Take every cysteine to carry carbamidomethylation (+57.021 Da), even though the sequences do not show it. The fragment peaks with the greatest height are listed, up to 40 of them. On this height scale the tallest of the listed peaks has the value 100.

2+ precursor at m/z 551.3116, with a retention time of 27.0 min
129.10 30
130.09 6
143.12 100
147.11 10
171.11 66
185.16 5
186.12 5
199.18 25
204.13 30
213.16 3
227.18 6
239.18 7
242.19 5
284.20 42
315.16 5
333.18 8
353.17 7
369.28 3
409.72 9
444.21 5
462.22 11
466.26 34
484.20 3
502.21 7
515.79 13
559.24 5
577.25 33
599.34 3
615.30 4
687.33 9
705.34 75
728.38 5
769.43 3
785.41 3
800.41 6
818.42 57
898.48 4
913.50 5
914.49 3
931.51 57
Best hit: AVLIKDEEGK, 0.99
Mods: none
Formula: C48H84N12O17
Monoisotopic mass: 1100.6077 Da
Share of listed intensity explained: 95%
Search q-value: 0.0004
Source protein: cAMP-activated global transcriptional regulator CRP (crp, P0ACK0)
Precursor neutral mass: 1100.609 Da
Peptide ends: one end was not made by the enzyme
Order not shown by the fragments: none
Peak labels: {"129.10": "y1-H2O", "130.09": "y1-NH3", "143.12": "a2", "147.11": "y1", "171.11": "b2", "185.16": "internal-VL-CO", "186.12": "y2-H2O", "199.18": "internal-LI-CO", "204.13": "y2", "213.16": "internal-VL", "227.18": "internal-LI", "242.19": "internal-IK", "284.20": "b3", "315.16": "y3-H2O", "333.18": "y3", "353.17": "y6^2+", "409.72": "y7^2+", "444.21": "y4-H2O", "462.22": "y4", "466.26": "y8^2+", "502.21": "internal-KDEE", "515.79": "y9^2+", "559.24": "y5-H2O", "577.25": "y5", "687.33": "y6-H2O", "705.34": "y6", "800.41": "y7-H2O", "818.42": "y7", "898.48": "b8", "913.50": "y8-H2O", "914.49": "y8-NH3", "931.51": "y8"}

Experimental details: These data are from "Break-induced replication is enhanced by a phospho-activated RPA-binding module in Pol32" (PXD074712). The study covers Escherichia coli and Saccharomyces cerevisiae. Conditions of this sample: material: recombinant Trx-Pol32 RBM (aa 248-264) fusion protein expressed in E. coli; treatment: in vitro kinase reaction with TAP-tagged Rim11. The proteins were cleaved with trypsin. How were the spectra acquired? On Orbitrap Exploris 480, using HCD.